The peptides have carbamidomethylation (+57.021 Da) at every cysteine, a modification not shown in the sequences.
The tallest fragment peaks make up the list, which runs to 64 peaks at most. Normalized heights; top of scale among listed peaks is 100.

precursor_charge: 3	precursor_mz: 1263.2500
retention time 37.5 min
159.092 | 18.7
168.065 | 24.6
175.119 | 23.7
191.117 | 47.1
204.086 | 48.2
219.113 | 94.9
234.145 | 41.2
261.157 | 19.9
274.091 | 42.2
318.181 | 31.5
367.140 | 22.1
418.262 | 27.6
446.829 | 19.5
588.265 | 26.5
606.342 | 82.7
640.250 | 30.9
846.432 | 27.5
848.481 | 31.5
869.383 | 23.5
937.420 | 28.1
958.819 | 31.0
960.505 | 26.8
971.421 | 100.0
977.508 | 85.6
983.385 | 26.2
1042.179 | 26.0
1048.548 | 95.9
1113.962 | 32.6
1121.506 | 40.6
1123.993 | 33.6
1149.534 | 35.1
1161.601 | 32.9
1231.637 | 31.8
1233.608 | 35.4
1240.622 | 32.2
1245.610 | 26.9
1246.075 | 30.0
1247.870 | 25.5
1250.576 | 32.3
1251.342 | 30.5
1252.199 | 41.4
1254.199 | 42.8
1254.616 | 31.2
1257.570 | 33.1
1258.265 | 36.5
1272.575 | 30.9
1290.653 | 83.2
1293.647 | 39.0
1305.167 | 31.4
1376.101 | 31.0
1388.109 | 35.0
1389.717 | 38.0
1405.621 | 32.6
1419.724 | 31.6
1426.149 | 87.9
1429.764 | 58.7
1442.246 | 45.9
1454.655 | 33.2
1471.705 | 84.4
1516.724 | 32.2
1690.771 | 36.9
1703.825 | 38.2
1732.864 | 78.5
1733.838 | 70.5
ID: AAHDNMDIDKVDELMQDIADQQ[Deamidated]ELAEEISTAISK
Certainty: 0.70
Alternatives: AAHDNMDIDKVDELMQDIADQQELAEEISTAISK picked at isotope +1 (0.10); AAHDNMDIDKVDELMQDIADQ[Deamidated]QELAEEISTAISK (0.10)
Protein's organism: Homo sapiens
Precursor neutral mass: 3786.728 Da
Ions assigned (top candidate): 234.145: y(2); 418.262: y(4); 606.342: y(6); 640.250: b(6); 848.481: y(8); 971.421: b(17)++; 977.508: y(9); 983.385: b(9); 1048.548: y(10); 1257.570: precursor-NH3+++; 1290.653: y(12); 1419.724: y(13); 1733.838: y(16)

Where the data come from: Organism(s): Homo sapiens. The protease here was trypsin. Fragment ions were generated by HCD.